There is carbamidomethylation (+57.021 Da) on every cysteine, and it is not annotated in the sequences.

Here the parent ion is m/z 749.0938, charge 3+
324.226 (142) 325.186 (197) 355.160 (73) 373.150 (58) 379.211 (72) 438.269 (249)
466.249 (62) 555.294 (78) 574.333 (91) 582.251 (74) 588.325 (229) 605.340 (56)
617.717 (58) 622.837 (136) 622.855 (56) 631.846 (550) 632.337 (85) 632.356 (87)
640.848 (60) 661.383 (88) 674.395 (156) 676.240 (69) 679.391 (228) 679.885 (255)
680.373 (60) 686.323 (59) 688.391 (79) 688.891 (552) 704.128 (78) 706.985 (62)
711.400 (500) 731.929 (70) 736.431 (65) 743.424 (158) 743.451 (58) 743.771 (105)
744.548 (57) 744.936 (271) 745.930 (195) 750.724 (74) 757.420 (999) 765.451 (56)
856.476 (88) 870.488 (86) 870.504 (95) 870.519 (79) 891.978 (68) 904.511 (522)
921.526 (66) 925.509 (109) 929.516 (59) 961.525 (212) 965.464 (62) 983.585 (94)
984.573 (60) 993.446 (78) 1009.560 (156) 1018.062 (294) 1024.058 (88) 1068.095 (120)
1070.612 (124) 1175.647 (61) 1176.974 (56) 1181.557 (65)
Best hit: IPLNPYLNLHSLLPASNLAGK (0.90)
PTMs: none; Molecular formula: C104H169N27O28; Monoisotopic mass: 2244.2630 Da; Precursor error: -1.5 ppm; Bonds covered: 10 of 20; Species: Homo sapiens; Measured neutral mass: 2244.260 Da; Order not shown by the fragments: P5-N8, L9-H10, P14-N17, L18-K21
What each peak is: 324.23 [b3] | 325.19 [int. PLN] | 379.21 [y8++] | 438.27 [b4] | 588.33 [b10++] | 622.84 [b11-H2O++] | 631.85 [b11++] | 679.39 [b12-H2O++] | 679.89 [b12-NH3++] | 680.37 [b6-H2O] | 688.39 [b12++] | 711.40 [y20+++] | 736.43 [b13-NH3++] | 743.42 [precursor-NH3+++] | 744.94 [b13++] | 757.42 [y8] | 765.45 [y15-H2O++] | 870.50 [y9] | 904.51 [y17++] | 925.51 [b8] | 929.52 [b17++] | 961.53 [y18++] | 983.59 [y10] | 1009.56 [y19-NH3++] | 1018.06 [y19++] | 1070.61 [y11] | 1175.65 [b10]

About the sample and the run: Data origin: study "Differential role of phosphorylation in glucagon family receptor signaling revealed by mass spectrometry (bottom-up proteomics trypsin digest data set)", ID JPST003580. Organism of origin: Homo sapiens. Recorded for this sample: strain: FreeStyle 293-F; material: cells; treatment: biotinylated GCGR agonist; dose: 1 µM; time: 10 min. The sample was digested using trypsin.